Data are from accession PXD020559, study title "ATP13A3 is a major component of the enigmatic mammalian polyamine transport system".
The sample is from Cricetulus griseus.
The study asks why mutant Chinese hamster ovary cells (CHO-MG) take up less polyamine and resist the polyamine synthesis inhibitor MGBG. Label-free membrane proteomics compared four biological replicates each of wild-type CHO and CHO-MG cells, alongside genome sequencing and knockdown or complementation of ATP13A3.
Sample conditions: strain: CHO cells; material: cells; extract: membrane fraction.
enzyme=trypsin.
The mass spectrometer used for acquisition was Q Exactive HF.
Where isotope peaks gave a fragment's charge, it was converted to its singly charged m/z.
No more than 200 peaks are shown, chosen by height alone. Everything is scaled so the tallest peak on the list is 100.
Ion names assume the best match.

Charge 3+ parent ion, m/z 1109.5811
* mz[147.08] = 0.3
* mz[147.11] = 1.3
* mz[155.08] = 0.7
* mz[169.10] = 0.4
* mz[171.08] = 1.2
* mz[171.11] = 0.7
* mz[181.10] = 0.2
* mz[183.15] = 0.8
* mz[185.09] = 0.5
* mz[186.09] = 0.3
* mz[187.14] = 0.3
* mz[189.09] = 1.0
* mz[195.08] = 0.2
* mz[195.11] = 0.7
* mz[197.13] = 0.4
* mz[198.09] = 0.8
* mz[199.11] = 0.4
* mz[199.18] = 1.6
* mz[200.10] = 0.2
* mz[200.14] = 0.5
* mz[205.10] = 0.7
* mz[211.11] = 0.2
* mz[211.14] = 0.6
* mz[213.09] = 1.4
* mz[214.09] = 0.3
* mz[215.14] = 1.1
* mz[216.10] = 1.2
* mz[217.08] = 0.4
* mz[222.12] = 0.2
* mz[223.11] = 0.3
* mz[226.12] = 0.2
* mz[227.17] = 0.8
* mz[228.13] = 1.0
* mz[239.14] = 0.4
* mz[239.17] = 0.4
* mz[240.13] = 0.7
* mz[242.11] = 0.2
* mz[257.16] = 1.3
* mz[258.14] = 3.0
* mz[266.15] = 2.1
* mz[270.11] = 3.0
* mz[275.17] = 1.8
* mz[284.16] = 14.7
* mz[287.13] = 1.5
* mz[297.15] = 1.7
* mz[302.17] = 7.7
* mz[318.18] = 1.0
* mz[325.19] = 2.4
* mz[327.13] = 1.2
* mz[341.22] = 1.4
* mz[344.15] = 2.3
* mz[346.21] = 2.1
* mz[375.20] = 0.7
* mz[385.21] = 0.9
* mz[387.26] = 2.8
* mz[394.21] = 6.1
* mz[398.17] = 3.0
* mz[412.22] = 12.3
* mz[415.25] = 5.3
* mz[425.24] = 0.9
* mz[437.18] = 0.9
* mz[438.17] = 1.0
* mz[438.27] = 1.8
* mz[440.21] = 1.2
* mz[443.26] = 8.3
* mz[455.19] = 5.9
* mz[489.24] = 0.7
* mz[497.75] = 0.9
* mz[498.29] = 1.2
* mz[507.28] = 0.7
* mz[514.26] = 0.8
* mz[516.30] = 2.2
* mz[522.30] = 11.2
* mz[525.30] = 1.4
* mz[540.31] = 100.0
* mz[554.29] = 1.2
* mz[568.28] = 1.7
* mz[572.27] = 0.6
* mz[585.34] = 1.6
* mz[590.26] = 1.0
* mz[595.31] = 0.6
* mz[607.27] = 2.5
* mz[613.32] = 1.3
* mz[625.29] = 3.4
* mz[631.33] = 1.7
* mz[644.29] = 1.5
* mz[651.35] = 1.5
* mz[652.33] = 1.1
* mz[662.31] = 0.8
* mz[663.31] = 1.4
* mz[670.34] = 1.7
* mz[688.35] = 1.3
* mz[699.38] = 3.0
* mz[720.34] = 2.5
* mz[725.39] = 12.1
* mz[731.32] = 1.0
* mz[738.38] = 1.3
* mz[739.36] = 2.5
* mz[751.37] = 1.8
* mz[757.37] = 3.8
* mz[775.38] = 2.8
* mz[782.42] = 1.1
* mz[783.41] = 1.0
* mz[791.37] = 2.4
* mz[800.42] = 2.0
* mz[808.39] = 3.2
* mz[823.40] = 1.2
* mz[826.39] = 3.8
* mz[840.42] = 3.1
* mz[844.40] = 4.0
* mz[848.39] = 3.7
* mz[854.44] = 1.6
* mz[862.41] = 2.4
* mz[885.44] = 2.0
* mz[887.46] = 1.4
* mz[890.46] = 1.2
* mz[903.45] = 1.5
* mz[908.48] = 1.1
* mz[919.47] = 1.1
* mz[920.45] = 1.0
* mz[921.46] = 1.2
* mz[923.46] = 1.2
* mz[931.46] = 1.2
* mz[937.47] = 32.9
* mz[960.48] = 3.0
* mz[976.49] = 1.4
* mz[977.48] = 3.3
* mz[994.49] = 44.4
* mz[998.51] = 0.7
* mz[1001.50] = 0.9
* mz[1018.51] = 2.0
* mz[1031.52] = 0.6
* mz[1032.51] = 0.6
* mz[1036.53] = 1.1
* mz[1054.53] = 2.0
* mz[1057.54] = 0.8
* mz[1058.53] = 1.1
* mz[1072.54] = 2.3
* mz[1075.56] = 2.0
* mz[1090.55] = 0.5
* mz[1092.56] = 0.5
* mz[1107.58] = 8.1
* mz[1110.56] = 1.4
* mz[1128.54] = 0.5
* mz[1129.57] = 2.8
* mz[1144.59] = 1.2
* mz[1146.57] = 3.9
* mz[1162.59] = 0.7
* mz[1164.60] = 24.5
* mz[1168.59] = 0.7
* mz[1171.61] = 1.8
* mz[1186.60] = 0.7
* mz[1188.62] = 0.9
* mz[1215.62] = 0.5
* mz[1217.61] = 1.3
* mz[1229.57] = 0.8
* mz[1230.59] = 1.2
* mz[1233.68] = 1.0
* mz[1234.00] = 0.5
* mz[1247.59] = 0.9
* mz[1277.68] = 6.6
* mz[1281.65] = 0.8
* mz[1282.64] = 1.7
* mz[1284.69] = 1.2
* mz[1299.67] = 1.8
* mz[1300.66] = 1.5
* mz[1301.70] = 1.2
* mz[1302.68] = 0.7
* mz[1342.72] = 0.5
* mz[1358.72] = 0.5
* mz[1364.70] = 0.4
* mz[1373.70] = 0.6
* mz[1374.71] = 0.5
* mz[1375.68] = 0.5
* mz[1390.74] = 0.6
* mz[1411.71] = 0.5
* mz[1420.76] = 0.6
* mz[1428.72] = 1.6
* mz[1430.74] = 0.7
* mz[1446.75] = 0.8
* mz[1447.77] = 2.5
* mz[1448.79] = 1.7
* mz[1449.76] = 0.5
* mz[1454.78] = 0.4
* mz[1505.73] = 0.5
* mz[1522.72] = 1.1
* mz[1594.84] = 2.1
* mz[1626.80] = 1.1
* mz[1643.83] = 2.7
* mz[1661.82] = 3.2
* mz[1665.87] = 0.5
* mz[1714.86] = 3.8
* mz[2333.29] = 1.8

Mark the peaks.
y5: 540.31
y10: 994.49
y9: 937.47
y12: 1164.60
b3-H2O: 284.16
internal SPIN: 412.22
y7: 725.39
y4: 443.26
y11: 1107.58
b3: 302.17
y13: 1277.68
internal QPPA: 394.21
b4: 415.25
b9-H2O: 844.40
b8-H2O: 757.37
b17-H2O: 1714.86
b16: 1661.82
y8: 840.42
internal GPD: 270.11
internal PDGQ: 398.17
internal PINLFN: 699.38
y2-NH3: 258.14
b8: 775.38
a4: 387.26
b16-H2O: 1643.83
y15: 1447.77
b9: 862.41
internal PIN: 325.19
b11: 1072.54
b5: 516.30
y3: 346.21
y16: 1594.84
internal PPA: 266.15
b11-H2O: 1054.53
y2: 275.17
internal PINL: 438.27
b13: 1299.67
b6: 631.33
b13-NH3: 1282.64
y15 13C: 1448.79
b7-H2O: 670.34
internal PAQ: 297.15
b14-H2O: 1428.72
internal LI-CO: 199.18
internal PINLF: 585.34
internal NTA: 287.13
y6-NH3: 651.35
y10-H2O: 976.49
internal INL: 341.22
internal PD: 213.09
y2-H2O: 257.16
b6-H2O: 613.32
y1: 147.11
b7: 688.35
internal GPDG: 327.13
y11^2: 554.29
b5-H2O: 498.29
internal NT: 216.10
b2-H2O: 171.08
internal TL: 215.14
y9-H2O: 919.47
internal FGL: 318.18
y9-NH3: 920.45
b2: 189.09
internal IN: 228.13
internal SSPI: 385.21
y10^2: 497.75
internal LI: 227.17
internal PI-CO: 183.15
b13-H2O: 1281.65
b14: 1446.75
internal NT-H2O: 198.09
b12-H2O: 1168.59
internal NLF: 375.20
internal GP: 155.08
internal NLFN: 489.24
b12: 1186.60
internal GL: 171.11
internal FG: 205.10
internal PP: 195.11
internal PI: 211.14
internal IN-CO: 200.14
y11-NH3: 1090.55
internal SP: 185.09
internal TL-H2O: 197.13
internal PA: 169.10
internal TD: 217.08
internal GQ: 186.09
internal TL-CO: 187.14
internal AQ: 200.10

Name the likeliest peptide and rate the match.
{"STLITDGSSPINLFNTAFGLLGLGPDGQPPAQK": "99%"}

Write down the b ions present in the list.
b2, b3, b4, b5, b6, b7, b8, b9, b11, b12, b13, b14 and b16.

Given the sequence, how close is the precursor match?
Calculation gives m/z 1109.5804, hence an error of +0.6 ppm.